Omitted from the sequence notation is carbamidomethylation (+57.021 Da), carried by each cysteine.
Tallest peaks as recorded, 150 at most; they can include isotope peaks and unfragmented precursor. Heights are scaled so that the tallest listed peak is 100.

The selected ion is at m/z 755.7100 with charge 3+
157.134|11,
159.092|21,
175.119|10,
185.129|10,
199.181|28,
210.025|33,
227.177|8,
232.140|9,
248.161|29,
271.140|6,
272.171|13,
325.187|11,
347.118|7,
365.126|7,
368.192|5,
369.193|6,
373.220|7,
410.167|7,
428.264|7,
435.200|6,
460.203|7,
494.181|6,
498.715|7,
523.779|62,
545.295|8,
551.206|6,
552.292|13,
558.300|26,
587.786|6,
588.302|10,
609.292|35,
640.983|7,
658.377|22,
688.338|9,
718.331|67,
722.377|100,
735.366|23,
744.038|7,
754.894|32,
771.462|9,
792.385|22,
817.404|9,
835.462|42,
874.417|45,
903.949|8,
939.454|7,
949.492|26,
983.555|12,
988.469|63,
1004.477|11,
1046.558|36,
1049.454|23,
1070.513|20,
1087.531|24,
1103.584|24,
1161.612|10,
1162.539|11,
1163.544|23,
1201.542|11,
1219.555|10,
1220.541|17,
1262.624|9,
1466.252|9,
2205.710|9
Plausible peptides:
  KIWCFGPDGTGPNLLM[Oxidation]DVTK 99%
PTMs: oxidation on M16; Theoretical neutral mass: 2264.0970 Da; Precursor error: +4.9 ppm; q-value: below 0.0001; From protein: Elongation factor 2 (eef-2, P29691); Organism: Caenorhabditis elegans
Annotation: 722.38 -> y6 | 718.33 -> b5-NH3 | 523.78 -> y9^2 | 835.46 -> y7 | 1046.56 -> y9 | 609.29 -> y5 | 248.16 -> y2 | 199.18 -> int. LL-CO | 949.49 -> y8 | 1103.58 -> y10 | 735.37 -> b5 | 658.38 -> y6-CH4SO | 792.39 -> b6 | 159.09 -> immonium W | 552.29 -> y10^2 | 1004.48 -> b8 | 1162.54 -> b10 | 1201.54 -> b11-H2O | 325.19 -> int. PNL | 1219.56 -> b11 | 588.30 -> b4 | 771.46 -> y7-CH4SO | 545.30 -> y5-CH4SO | 227.18 -> int. LL | 428.26 -> b3 | 347.12 -> int. WC | 460.20 -> int. IWC | 365.13 -> int. CFG | 551.21 -> int. WCFG | 368.19 -> b5^2

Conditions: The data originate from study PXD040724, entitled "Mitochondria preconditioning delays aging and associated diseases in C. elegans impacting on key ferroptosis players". Species: Caenorhabditis elegans. Conditions of this sample: material: whole worms; extract: tryptic digest of worm lysate. Protein digestion was performed with trypsin. What were the spectra measured on? Q Exactive.